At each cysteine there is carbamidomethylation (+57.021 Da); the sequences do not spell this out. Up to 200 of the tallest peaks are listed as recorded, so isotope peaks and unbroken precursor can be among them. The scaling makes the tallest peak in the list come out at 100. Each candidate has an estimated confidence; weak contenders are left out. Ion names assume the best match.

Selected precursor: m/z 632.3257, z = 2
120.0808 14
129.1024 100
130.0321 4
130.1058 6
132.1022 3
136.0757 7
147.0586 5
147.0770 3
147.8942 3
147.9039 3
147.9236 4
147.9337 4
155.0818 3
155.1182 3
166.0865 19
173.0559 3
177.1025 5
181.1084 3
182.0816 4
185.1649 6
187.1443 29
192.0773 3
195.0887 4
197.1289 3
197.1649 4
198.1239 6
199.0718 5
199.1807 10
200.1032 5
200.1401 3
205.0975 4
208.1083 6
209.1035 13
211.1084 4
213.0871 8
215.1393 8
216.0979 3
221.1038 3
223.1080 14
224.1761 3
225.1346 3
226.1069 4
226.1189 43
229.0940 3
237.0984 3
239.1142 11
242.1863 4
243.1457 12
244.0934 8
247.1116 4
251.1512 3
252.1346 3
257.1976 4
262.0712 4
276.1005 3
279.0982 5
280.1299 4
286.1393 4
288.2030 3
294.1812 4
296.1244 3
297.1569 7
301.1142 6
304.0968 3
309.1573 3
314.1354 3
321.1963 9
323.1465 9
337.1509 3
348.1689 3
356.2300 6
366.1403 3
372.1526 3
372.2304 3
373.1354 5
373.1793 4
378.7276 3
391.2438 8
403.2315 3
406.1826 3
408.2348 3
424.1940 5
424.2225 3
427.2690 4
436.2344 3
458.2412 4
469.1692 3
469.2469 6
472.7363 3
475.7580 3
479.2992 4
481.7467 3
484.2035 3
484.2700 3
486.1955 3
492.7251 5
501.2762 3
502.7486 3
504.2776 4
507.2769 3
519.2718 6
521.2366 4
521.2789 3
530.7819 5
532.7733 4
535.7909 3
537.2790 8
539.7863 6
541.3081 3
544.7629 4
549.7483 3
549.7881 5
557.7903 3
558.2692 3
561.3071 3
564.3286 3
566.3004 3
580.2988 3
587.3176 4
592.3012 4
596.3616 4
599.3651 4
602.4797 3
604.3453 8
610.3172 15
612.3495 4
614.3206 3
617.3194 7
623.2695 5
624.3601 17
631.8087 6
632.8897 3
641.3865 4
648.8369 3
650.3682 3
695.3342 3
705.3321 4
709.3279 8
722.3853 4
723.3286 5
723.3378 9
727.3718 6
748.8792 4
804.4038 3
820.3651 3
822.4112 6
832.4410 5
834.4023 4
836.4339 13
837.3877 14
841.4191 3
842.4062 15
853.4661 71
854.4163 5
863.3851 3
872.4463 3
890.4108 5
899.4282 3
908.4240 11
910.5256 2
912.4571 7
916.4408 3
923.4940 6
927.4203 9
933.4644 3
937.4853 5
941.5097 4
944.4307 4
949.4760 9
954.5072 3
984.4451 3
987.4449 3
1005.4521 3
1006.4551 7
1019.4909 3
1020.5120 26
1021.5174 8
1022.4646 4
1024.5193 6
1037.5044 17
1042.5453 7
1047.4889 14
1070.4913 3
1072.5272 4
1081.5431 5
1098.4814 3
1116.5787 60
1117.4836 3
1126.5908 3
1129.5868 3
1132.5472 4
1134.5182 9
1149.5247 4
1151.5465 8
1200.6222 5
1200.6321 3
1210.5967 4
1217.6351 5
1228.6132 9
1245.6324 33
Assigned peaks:
120.0808,imm(F)
166.0865,y1
205.0975,y2-H2O
223.1080,y2
296.1244,internal PDT-H2O
314.1354,internal PDT
321.1963,b6^2
469.2469,b9-NH3^2
521.2789,b10^2
549.7881,b11^2
580.2988,y11-NH3^2
623.2695,y6
624.3601,b6-NH3
641.3865,b6
836.4339,b8-NH3
853.4661,b8
937.4853,b9-NH3
949.4760,y9
954.5072,b9
1020.5120,y10
1021.5174,y10 iso1
1024.5193,b10-NH3
1081.5431,b11-NH3
Leading candidate: SRALGRPDTSGF
Certainty: near certain, 99%
Modifications: none; Precursor error: +0.1 ppm; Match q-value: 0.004; Source protein: Endoribonuclease endu-1 (endu-1, Q21109); Position in protein: 162-173; Taxon: Caenorhabditis elegans; Precursor neutral mass: 1262.637 Da; Residues the ladder does not order: S1-R2, L4-R6, P7-D8

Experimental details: The biological material was derived from Caenorhabditis elegans. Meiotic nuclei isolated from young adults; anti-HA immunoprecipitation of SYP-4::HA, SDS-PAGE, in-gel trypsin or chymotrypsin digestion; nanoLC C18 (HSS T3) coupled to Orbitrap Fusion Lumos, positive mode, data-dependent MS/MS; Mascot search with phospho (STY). Enzyme used for proteolysis: chymotrypsin.